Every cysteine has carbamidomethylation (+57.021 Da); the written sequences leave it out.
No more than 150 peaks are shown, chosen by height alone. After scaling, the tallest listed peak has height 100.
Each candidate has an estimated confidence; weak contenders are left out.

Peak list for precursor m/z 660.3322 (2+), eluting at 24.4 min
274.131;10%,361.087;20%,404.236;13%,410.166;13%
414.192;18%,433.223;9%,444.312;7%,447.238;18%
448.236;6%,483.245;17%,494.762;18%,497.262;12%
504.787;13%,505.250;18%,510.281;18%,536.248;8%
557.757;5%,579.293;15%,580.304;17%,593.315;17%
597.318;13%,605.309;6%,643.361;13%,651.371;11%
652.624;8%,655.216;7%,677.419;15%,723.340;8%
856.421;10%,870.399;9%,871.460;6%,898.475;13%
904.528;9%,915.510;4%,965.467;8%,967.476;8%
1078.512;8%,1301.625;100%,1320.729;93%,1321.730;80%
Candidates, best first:
1. QIAHFFEHYK (fairly confident, 90%)
Modifications: none; Calculated mass: 1318.6459 Da; Error: +3.0 ppm; Matched intensity: 11%; Bond coverage: 4 of 9; From protein: Inorganic pyrophosphatase (ppa, Q57AR2); Position in protein: 134-143; Protein's organism: Brucella abortus; Stretches of unproven order: Q1-I2, A3-H4, F6-E7, H8-K10
What each peak is: 447.238 [y3 +HYK], 723.340 [y5 +FE], 870.399 [y6 +F], 1078.512 [y8 +AH], 597.318 [b5], 433.223 [b4-17], 579.293 [b5-18]

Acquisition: The sample was obtained from Brucella abortus. The sample: material: cell lysate; extract: Strep-tag affinity pull-down of MpcA (MagStrep XT beads). Proteins were proteolysed with trypsin. The mass spectrometer used for acquisition was timsTOF Pro.